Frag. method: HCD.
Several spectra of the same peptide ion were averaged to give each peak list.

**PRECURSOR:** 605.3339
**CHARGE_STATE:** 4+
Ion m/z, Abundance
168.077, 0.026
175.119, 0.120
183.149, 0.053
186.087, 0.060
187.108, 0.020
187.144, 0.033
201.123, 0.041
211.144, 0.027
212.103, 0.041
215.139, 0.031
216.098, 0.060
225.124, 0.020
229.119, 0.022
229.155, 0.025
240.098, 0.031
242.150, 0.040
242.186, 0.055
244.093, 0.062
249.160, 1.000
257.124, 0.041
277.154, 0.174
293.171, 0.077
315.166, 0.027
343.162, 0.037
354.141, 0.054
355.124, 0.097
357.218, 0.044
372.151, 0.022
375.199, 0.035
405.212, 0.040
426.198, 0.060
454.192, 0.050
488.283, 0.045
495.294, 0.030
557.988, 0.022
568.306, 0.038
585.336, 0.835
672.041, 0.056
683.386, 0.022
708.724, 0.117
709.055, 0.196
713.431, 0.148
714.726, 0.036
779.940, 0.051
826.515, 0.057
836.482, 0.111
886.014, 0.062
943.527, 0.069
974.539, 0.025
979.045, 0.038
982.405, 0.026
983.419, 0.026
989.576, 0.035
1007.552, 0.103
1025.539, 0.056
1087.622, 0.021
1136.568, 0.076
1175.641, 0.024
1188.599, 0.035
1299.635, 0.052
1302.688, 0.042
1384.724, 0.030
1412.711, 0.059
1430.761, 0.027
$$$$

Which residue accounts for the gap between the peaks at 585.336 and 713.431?
Peak-to-peak difference 128.095; matches lysine (K), residue mass 128.095.

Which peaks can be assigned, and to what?
175.119: y1 | 375.199: y3 | 488.283: y4 | 585.336: y5 | 293.171: y5²⁺ | 713.431: y6 | 357.218: y6²⁺ | 826.515: y7 | 989.576: y8 | 495.294: y8²⁺ | 1175.641: y10 | 779.940: y13²⁺ | 836.482: y14²⁺ | 557.988: y14³⁺ | 886.014: y15²⁺ | 943.527: y16²⁺ | 979.045: y17²⁺ | 1007.552: y18²⁺ | 672.041: y18³⁺ | 714.726: y19³⁺ | 277.154: b2 | 405.212: b3 | 568.306: y5-NH3 | 1412.711: b13-NH3 | 249.160: a2 | 183.149: PL-CO internal | 186.087: QG internal | 211.144: PL internal | 242.150: IQ internal | 242.186: LK internal | 244.093: GAD internal | 257.124: QGA internal | 343.162: GADV internal | 372.151: QGAD internal

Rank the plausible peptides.
YIQGADVINRLGEYLKPLAER [secure, 99%]

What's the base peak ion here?
You are looking at a2 at m/z 249.160, which corresponds to the first 2 residues (YI), charge 1+, minus CO.